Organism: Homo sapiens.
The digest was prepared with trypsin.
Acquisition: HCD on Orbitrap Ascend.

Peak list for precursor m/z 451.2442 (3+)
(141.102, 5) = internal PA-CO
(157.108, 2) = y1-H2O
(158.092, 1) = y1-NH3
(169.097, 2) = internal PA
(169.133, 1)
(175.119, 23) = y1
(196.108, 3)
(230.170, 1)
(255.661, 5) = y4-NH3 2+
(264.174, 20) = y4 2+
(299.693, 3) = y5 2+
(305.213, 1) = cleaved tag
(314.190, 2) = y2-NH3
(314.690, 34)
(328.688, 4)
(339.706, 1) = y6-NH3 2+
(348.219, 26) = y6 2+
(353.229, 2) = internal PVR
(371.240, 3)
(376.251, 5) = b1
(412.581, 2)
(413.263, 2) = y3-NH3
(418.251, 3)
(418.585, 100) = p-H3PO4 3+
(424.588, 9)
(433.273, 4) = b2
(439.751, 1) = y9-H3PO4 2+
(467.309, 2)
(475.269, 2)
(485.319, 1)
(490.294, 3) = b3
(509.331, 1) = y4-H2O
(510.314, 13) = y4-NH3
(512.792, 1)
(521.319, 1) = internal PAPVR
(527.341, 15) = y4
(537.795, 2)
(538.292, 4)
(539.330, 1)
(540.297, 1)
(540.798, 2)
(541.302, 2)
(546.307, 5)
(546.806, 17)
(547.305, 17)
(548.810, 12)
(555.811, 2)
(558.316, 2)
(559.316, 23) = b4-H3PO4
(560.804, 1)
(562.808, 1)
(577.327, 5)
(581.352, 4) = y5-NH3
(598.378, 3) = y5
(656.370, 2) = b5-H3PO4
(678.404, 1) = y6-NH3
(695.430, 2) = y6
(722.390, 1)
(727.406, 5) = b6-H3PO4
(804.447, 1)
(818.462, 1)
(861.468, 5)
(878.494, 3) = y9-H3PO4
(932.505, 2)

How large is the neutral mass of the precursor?
M = (m/z − 1.00728) × 3 = 1350.711 Da.

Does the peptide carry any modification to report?
Reportable modification: yes; a TMTpro tag on the N-terminus and phosphorylation on S4.

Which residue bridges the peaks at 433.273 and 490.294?
Difference 57.021, in line with glycine (G) (residue mass 57.021).

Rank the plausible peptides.
(tmtpro)-AGGS(ph)PAPVRR
Est. probability: 99%

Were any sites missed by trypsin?
Count: 1. Location: after R9.

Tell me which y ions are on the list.
y1, y4, y5 and y6.